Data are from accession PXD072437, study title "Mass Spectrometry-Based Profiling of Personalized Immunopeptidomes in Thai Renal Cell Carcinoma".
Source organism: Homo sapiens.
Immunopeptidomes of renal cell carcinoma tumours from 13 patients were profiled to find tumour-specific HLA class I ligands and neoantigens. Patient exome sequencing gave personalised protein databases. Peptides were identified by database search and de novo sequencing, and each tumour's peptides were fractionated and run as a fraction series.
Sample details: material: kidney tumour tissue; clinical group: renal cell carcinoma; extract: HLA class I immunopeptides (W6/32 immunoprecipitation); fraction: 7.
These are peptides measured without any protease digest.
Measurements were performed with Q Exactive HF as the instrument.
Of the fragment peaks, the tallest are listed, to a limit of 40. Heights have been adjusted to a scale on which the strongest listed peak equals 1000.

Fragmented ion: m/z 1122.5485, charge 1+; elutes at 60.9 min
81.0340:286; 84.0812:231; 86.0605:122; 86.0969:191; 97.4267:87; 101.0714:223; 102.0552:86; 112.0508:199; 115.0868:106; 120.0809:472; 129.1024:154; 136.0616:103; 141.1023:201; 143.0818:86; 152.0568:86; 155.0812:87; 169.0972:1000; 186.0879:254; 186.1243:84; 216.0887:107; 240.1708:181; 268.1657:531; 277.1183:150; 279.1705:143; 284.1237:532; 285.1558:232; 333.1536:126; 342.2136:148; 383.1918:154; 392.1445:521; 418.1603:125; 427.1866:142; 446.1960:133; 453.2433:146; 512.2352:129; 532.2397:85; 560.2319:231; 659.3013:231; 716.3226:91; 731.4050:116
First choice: FEDPAVGQFL - almost certain, 99%
Modified residues: none; Chemical formula: C53H75N11O16; Matched intensity: 51%; Cleavages seen: 6 of 9; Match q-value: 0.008; Protein's organism: Homo sapiens
Ion assignments: 86.0969 L/I immonium; 101.0714 Q immonium; 102.0552 E immonium; 120.0809 F immonium; 268.1657 internal PAV; 277.1183 b2; 279.1705 y2; 284.1237 internal DPA; 285.1558 internal VGQ; 333.1536 internal GQF; 383.1918 internal DPAV; 392.1445 b3; 453.2433 internal PAVGQ; 532.2397 a5; 560.2319 b5; 659.3013 b6; 716.3226 b7; 731.4050 y7